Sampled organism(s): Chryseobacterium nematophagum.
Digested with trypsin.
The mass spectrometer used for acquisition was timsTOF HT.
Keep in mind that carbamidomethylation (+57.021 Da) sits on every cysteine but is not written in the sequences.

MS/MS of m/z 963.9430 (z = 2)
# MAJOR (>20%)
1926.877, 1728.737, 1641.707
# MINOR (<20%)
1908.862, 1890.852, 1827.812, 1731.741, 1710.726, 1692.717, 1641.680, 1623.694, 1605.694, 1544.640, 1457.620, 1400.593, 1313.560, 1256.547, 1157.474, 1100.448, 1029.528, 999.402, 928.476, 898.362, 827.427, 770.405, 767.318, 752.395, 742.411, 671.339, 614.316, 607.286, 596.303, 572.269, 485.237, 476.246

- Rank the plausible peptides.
  VVSPSGSGVGTTMCMGNGTK
Assignment confidence: 99%

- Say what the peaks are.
  476.246 = y5, 485.237 = internal PSGSGV, 596.303 = b7-H2O, 607.286 = y6, 614.316 = b7, 671.339 = b8, 742.411 = a9, 752.395 = b9-H2O, 767.318 = y7, 770.405 = b9, 827.427 = b10, 898.362 = y8, 928.476 = b11, 999.402 = y9, 1029.528 = b12, 1100.448 = y10, 1157.474 = y11, 1256.547 = y12, 1313.560 = y13, 1400.593 = y14, 1457.620 = y15, 1544.640 = y16, 1605.694 = b17-NH3, 1623.694 = y17-H2O, 1641.707 = y17, 1710.726 = y18-H2O, 1728.737 = y18, 1827.812 = y19, 1926.877 = p

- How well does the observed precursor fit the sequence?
  Since the calculated m/z is 963.9395, the error works out to +3.6 ppm.

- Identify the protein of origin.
  Fibrobacter succinogenes major paralogous domain-containing protein (D1632_14015, A0A3M7LAZ6), residues 422 to 441.

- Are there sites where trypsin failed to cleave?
  Zero missed sites.